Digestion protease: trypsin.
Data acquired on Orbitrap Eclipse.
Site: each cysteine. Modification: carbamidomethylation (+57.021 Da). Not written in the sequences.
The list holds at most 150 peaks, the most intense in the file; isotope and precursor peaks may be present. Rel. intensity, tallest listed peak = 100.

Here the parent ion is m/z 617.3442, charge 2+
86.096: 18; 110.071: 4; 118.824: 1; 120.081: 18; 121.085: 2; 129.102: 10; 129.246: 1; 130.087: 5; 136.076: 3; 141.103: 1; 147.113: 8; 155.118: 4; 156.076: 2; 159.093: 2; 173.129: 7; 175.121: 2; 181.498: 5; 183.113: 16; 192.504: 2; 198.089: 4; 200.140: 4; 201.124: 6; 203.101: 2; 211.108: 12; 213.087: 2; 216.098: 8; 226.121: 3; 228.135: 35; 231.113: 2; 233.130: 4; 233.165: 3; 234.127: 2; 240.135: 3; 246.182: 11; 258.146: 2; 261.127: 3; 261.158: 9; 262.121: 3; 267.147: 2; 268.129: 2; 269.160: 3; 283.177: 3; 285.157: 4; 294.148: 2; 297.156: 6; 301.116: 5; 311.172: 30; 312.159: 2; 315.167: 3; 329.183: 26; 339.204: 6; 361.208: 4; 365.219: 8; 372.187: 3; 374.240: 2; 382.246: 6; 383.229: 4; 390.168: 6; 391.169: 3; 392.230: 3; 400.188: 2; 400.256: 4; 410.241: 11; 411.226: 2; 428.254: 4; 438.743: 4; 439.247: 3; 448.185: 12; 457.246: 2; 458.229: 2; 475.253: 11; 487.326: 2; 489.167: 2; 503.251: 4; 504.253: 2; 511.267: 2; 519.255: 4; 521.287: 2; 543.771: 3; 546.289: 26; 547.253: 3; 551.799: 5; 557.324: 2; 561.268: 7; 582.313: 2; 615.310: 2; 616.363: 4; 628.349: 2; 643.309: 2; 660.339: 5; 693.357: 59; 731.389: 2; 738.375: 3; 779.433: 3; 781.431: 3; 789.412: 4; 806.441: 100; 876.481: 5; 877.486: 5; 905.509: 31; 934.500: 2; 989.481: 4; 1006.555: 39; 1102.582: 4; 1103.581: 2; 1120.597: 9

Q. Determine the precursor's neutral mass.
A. In daltons, 1232.674, from (m/z − 1.00728) × 2.

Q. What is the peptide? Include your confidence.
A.
1. LNTVLFANDVK | 99%

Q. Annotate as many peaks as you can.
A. 86.096 immonium L/I; 120.081 immonium F; 121.085 immonium F isotope; 129.102 y1-H2O; 130.087 y1-NH3; 147.113 y1; 173.129 internal-TV-CO; 183.113 internal-TV-H2O; 198.089 internal-NT-H2O; 200.140 a2; 201.124 internal-TV; 211.108 b2-NH3; 216.098 internal-NT; 228.135 b2; 233.165 internal-LF-CO; 246.182 y2; 261.158 internal-LF; 297.156 internal-NTV-H2O; 301.116 internal-AND; 311.172 b3-H2O; 312.159 b3-NH3; 315.167 internal-NTV; 329.183 b3; 361.208 y3; 400.256 a4; 410.241 b4-H2O; 411.226 b4-NH3; 428.254 b4; 448.185 internal-FAND; 457.246 y4-H2O; 458.229 y4-NH3; 475.253 y4; 546.289 y5; 551.799 y10-H2O++; 693.357 y6; 789.412 y7-NH3; 806.441 y7; 905.509 y8; 1006.555 y9; 1102.582 y10-H2O; 1103.581 y10-H2O isotope; 1120.597 y10

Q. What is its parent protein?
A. FAD Malate-dehydrogenase (MDH-FAD) (TGME49_288500, S8GHC9), residues 445 to 455.

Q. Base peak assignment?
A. m/z 806.441 is identified as y7, representing the last 7 residues (LFANDVK), charge 1+.

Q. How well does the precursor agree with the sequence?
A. The calculated m/z is 617.3455, so the error is -2.1 ppm.